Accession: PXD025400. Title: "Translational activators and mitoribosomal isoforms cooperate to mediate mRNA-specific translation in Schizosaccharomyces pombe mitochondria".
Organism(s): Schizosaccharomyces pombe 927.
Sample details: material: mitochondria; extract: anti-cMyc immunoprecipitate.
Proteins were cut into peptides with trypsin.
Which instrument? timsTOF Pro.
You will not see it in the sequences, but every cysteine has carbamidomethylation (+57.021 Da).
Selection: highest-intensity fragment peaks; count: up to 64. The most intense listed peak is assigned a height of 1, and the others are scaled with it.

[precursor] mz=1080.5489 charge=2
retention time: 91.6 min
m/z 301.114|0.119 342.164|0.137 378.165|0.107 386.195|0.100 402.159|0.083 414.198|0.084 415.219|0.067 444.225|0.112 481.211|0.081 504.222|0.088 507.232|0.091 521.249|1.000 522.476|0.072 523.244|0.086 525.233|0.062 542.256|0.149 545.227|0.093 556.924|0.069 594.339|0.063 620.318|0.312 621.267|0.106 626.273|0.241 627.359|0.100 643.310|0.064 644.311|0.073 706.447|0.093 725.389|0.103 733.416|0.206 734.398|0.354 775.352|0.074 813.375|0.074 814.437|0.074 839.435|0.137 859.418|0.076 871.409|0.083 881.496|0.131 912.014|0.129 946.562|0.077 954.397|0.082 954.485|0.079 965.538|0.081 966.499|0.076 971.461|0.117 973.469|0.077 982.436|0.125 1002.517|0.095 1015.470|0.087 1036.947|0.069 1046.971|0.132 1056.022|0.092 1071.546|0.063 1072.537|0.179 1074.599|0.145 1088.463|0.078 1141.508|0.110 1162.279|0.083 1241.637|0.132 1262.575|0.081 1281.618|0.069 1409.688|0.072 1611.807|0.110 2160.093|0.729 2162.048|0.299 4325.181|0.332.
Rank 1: DANLQTSEINEVILVGGMTR
Confidence in the match: 90%
Modifications: none
Calculated monoisotopic mass: 2159.0892 Da
Precursor mass error: -2.8 ppm
Explained intensity: 36%
Bond coverage: 7 of 19
Protein: Iron-sulfur cluster biogenesis chaperone, mitochondrial (ssc1, P22774)
Residues: 369-388
Taxon: Schizosaccharomyces pombe
Neutral mass: 2159.083 Da
Residues whose order the peaks leave open: D1-N3, S7-N10, E11-L14, G16-R20
What each peak is:
m/z 301.114|0.119[b3] 342.164|0.137[none] 378.165|0.107[none] 386.195|0.100[none] 402.159|0.083[none] 414.198|0.084[b4] 415.219|0.067[none] 444.225|0.112[none] 481.211|0.081[none] 504.222|0.088[y5-NH3] 507.232|0.091[none] 521.249|1.000[y5] 522.476|0.072[none] 523.244|0.086[none] 525.233|0.062[b5-NH3] 542.256|0.149[b5] 545.227|0.093[none] 556.924|0.069[none] 594.339|0.063[none] 620.318|0.312[y6] 621.267|0.106[none] 626.273|0.241[b6-NH3] 627.359|0.100[none] 643.310|0.064[b6] 644.311|0.073[none] 706.447|0.093[none] 725.389|0.103[none] 733.416|0.206[none] 734.398|0.354[none] 775.352|0.074[none] 813.375|0.074[none] 814.437|0.074[none] 839.435|0.137[none] 859.418|0.076[none] 871.409|0.083[none] 881.496|0.131[none] 912.014|0.129[none] 946.562|0.077[none] 954.397|0.082[none] 954.485|0.079[none] 965.538|0.081[none] 966.499|0.076[none] 971.461|0.117[none] 973.469|0.077[none] 982.436|0.125[none] 1002.517|0.095[none] 1015.470|0.087[none] 1036.947|0.069[none] 1046.971|0.132[none] 1056.022|0.092[none] 1071.546|0.063[parent-H2O^2+] 1072.537|0.179[none] 1074.599|0.145[y10] 1088.463|0.078[none] 1141.508|0.110[none] 1162.279|0.083[none] 1241.637|0.132[none] 1262.575|0.081[none] 1281.618|0.069[none] 1409.688|0.072[b13-H2O] 1611.807|0.110[none] 2160.093|0.729[parent] 2162.048|0.299[none] 4325.181|0.332[none].